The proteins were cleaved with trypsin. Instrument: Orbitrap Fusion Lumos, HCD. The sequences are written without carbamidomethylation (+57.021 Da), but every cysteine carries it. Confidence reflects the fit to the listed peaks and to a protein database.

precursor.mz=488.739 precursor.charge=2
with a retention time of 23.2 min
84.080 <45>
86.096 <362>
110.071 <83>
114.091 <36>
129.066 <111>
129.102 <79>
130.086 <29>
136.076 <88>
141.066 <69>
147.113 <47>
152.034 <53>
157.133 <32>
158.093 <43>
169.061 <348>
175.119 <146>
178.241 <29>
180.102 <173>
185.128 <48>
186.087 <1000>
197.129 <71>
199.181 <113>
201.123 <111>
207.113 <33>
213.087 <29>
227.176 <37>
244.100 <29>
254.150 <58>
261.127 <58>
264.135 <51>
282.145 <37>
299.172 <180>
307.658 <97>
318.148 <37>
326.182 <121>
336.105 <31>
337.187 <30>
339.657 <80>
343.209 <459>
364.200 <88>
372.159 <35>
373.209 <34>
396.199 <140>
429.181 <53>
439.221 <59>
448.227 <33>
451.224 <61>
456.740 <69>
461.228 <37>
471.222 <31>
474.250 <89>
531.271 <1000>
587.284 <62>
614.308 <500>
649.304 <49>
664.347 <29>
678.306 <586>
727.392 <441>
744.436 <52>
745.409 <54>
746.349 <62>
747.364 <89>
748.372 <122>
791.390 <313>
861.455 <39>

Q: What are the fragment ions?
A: imm(L/I) 86.096, a2 158.093, b2-NH3 169.061, y1 175.119, b2 186.087, IM[+15.9949] internal 261.127, b3-NH3 282.145, b3 299.172, y6-CH4SO++ 307.658, IM[+15.9949]G internal 318.148, y3-NH3 326.182, M[+15.9949]GM internal 336.105, y6++ 339.657, y3 343.209, y7-CH4SO++ 364.200, y7++ 396.199, b4-NH3 429.181, prec-CH4SO++ 456.740, y4 474.250, y5 531.271, y6-CH4SO 614.308, y6 678.306, y7-CH4SO 727.392, y7 791.390

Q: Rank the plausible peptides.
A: GQIM[+15.9949]GMPAR
Reliability: firm, 99%

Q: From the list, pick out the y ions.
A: y1, y3, y4, y5, y6 and y7.

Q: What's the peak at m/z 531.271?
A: Ion y5 is the peak at m/z 531.271: the last 5 residues (GMPAR), charge 1+.

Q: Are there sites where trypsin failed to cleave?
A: No missed cleavages.